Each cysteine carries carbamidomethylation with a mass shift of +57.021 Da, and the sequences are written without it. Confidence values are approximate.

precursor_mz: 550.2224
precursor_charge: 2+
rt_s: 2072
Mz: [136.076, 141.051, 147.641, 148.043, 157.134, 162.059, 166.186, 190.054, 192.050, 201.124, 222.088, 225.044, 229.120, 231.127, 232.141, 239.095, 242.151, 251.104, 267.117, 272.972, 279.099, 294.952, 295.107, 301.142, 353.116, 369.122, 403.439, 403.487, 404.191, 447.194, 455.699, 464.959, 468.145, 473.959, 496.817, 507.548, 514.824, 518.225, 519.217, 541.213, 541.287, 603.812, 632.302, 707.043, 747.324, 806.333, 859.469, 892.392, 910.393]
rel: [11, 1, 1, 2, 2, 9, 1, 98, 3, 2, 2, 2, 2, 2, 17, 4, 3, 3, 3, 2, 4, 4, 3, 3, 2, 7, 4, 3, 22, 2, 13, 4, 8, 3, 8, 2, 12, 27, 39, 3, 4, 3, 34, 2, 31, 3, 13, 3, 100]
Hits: {"(+42.01)-M(+15.99)YDLDGDGR": "99%"}
Modifications: acetylation on the N-terminus and oxidation on M1
Elemental formula: C44H66N12O19S
Precursor error: +1.3 ppm
Intensity explained: 79%
Cleavages seen: 6 of 8
Protein match: Hippocalcin-like protein 4 (HPCAL4, Q9UM19)
Taxon: Homo sapiens
Precursor neutral mass: 1098.430 Da
Order taken from the database: G6-D7, G8-R9
Fragment annotation:
136.076,imm Y
162.059,a1
190.054,b1
201.124,DL-CO internal
229.120,DL internal
232.141,y2
251.104,y5-H2O++
279.099,YD internal
353.116,b2
404.191,y4
455.699,y8++
468.145,b3
518.225,precursor-CH4SO++
519.217,y5
541.213,precursor-H2O++
632.302,y6
747.324,y7
910.393,y8

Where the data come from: organism=Homo sapiens. Method used for fragmentation: HCD.